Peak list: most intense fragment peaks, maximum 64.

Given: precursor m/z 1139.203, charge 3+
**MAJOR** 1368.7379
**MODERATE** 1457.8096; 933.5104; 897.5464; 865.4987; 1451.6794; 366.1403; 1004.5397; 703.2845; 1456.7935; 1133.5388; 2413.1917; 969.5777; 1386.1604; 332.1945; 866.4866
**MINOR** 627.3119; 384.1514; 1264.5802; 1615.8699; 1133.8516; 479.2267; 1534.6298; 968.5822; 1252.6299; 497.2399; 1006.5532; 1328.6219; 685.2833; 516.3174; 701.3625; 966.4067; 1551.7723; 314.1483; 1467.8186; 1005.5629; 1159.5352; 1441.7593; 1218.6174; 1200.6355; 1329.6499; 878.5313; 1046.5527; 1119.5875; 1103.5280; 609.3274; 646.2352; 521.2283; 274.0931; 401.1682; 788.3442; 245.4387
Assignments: b3 314.1483 | y4 332.1945 | b4-NH3 384.1514 | b5-NH3 497.2399 | y6 516.3174 | b18-NH3^2+ 966.4067 | p-NH3^3+ 1133.5388 | y14 1368.7379 | y27^2+ 1386.1604 | y28^2+ 1451.6794 | y15 1467.8186
Shortlist:
1. QANSLMDEDFSSSEAQAHVPEVEGILDLAGGAK (90%)
PTMs: none
Matched intensity: 35%
Backbone bonds with an ion: 7 of 32
Protein: Reticulon (rtn4a, Q4G5W2)
Neutral mass: 3414.587 Da
Residues the ladder does not order: Q1-N3, S4-L5, D7-H18, P20-D27, L28-A29, G30-K33

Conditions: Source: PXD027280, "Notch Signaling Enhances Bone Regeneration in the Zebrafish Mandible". Material from Danio rerio was analysed. The sample: material: regenerating mandible tissue. Digestion was done with trypsin. Instrument used: Q Exactive HF. These are deconvoluted peaks, so an ion of higher charge, the precursor included, can appear at its 1+ m/z.